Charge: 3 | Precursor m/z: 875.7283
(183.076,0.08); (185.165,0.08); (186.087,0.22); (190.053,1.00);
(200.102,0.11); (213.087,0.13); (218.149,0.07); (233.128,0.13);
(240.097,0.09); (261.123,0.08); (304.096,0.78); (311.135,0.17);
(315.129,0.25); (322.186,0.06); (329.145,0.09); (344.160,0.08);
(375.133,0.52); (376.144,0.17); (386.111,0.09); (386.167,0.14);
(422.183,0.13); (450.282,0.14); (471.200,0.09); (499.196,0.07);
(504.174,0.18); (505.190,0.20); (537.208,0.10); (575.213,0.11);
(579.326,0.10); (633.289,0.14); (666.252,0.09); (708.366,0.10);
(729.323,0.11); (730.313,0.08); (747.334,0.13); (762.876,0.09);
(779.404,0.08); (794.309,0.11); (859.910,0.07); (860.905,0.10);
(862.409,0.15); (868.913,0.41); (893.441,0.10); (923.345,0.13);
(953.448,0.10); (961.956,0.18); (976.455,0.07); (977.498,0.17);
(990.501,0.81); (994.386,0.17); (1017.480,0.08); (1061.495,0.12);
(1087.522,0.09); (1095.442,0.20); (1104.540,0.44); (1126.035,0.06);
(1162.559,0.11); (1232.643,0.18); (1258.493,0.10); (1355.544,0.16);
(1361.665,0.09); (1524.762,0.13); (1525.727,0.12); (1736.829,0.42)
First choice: [Acetyl]-M[Oxidation]NAEAQWPDYEKNPNAEEFRK
Probability correct: 99%
Modifications: acetylation on the N-terminus and oxidation on M1
Error: +1.1 ppm
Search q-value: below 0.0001
Protein: RRM domain-containing protein (DPMN_128758, A0A9D4H026)
Position in protein: 1-21
Precursor neutral mass: 2624.163 Da
Peak identities:
b(1)+	190.05
y(8)+	990.50
b(2)+	304.10
b(3)+	375.13
y(9)+	1104.54
y(14)+	1736.83
y(14)++	868.91
NAE internal	315.13
NA internal	186.09
PDYE internal	505.19
y(15)++	961.96
b(4)+	504.17
y(10)+	1232.64
b(3)-CH4SO+	311.14
y(3)+	450.28
NAEA internal	386.17
PDYEK internal	633.29
y(12)+	1524.76
PD internal	213.09
PDYEKN internal	747.33
y(17)++	1061.50
b(5)+	575.21
AQ internal	200.10
y(7)+	893.44
y(5)+	708.37
y(4)+	579.33
y(15)-NH3++	953.45
y(11)+	1361.67
EAQ internal	329.15
b(2)-CH4SO+	240.10
y(12)++	762.88
y(9)-NH3+	1087.52
y(16)-NH3++	1017.48
y(6)+	779.40
y(14)-H2O++	859.91
y(18)++	1126.04

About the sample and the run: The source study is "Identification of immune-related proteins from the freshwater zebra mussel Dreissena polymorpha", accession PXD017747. The biological material was derived from Dreissena polymorpha. The proteins underwent trypsin digestion. Note that the instrument was Q Exactive HF.